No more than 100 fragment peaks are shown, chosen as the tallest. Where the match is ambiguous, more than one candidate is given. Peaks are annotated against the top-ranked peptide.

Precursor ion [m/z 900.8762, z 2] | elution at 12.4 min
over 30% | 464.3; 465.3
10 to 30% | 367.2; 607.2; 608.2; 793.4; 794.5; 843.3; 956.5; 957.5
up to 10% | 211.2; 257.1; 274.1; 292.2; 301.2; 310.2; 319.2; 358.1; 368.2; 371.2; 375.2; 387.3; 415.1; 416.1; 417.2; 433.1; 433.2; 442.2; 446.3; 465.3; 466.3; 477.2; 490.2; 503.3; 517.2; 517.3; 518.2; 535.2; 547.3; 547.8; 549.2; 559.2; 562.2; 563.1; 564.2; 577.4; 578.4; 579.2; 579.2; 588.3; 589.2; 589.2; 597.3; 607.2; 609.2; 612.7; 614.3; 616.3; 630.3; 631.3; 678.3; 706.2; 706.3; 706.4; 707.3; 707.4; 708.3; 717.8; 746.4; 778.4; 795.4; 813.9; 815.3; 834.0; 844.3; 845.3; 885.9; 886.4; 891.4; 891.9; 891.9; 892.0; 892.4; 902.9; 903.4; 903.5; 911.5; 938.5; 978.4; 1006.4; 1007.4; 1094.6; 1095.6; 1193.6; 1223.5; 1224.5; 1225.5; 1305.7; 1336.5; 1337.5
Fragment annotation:
310.2  y2
367.2  y3
464.3  y4
577.4  y5
706.4  y6
793.4  y7
956.5  y8
845.3  b8
1224.5  b11
1337.5  b12
446.3  y4-H2O
938.5  y8-H2O
368.2  y3 iso1
465.3  y4 iso1
707.3  y6 iso1
Best candidate: CESGECVHYSEIPGYK
Confidence in the match: almost certain
Calculated mass: 1799.7495 Da | Bond coverage: 7 of 15 | From protein: Probable ATP-dependent permease (ADP1, P25371) | Position in protein: 296-311 | Protein's organism: Saccharomyces cerevisiae | Neutral mass: 1799.738 Da

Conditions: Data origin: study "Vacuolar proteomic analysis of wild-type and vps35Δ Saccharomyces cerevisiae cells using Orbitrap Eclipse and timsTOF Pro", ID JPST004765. The specimen is from Saccharomyces cerevisiae. The sample: strain: BY4741; material: isolated vacuoles; genotype: vps35 deletion; time: stationary phase. The digest was prepared with trypsin. Fragment tolerance: 0.5 m/z.